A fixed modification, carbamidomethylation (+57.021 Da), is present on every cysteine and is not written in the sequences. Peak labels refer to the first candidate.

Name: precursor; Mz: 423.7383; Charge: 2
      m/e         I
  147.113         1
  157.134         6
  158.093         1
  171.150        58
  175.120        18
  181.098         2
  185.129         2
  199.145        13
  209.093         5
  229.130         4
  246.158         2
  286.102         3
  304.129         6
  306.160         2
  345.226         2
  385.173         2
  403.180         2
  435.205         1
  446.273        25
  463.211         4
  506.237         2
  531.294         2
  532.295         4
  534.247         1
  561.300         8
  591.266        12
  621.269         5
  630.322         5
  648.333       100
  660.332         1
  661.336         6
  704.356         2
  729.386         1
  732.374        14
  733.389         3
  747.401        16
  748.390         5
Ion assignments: {"y1 +R": 175.120, "y2 +A": 246.158, "y3 +V": 345.226, "y4 +T": 446.273, "y5 +D": 561.300, "y6 +S": 648.333, "y7 +V": 747.401, "b2 +VV": 199.145, "y1-NH3": 158.093, "y2-NH3": 229.130, "y6-H2O": 630.322, "y7-H2O": 729.386, "a2": 171.150}
Hits:
- VVSDTVAR (confidence 0.99)
Modified residues: none
Elemental formula: C35H63N11O13
Theoretical neutral mass: 845.4607 Da
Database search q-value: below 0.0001
Neutral mass: 845.462 Da
Residues the ladder does not order: none

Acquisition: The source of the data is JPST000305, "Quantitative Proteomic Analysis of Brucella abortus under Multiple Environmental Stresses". Sample from Brucella abortus. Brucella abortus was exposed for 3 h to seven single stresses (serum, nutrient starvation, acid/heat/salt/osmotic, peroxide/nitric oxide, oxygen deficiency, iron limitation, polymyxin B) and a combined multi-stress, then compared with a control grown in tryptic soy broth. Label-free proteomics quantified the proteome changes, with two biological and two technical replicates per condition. Conditions of this sample: strain: 104-M; material: cells. Proteins were subjected to digestion with trypsin. Acquisition instrument: Q Exactive.